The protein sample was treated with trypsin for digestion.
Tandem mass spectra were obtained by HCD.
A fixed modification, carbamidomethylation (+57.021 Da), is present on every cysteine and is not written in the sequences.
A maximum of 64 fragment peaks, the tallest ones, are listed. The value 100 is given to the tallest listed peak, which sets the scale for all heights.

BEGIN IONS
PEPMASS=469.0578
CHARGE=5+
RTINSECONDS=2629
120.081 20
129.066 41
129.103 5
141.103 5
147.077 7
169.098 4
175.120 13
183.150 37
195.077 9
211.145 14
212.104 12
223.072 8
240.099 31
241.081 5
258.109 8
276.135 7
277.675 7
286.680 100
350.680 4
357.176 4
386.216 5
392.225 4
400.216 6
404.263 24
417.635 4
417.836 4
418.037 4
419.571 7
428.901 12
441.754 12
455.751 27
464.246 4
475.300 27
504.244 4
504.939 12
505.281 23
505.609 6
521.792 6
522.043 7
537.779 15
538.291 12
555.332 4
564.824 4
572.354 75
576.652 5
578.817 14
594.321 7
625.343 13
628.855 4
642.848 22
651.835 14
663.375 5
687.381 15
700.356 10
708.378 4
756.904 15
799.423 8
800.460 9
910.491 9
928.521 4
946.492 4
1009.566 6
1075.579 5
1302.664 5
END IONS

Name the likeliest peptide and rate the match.
EQPIFSTRAHVFQIDPATKR 99%

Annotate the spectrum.
- 175.120: y(1)
- 404.263: y(3)
- 475.300: y(4)
- 572.354: y(5)
- 286.680: y(5)(2+)
- 687.381: y(6)
- 800.460: y(7)
- 928.521: y(8)
- 392.225: y(10)(3+)
- 625.343: y(16)(3+)
- 417.635: y(18)(5+)
- 258.109: b(2)
- 555.332: y(5)-NH3
- 277.675: y(5)-H2O(2+)
- 240.099: b(2)-H2O
- 241.081: b(2)-NH3
- 141.103: internal-PA-CO
- 169.098: internal-PA
- 183.150: internal-PI-CO
- 211.145: internal-PI
- 276.135: internal-FQ
- 357.176: internal-QID
- 504.244: internal-FQID
- 120.081: imm. F
- 417.836: y(18)(5+) M+1
- 418.037: y(18)(5+) M+2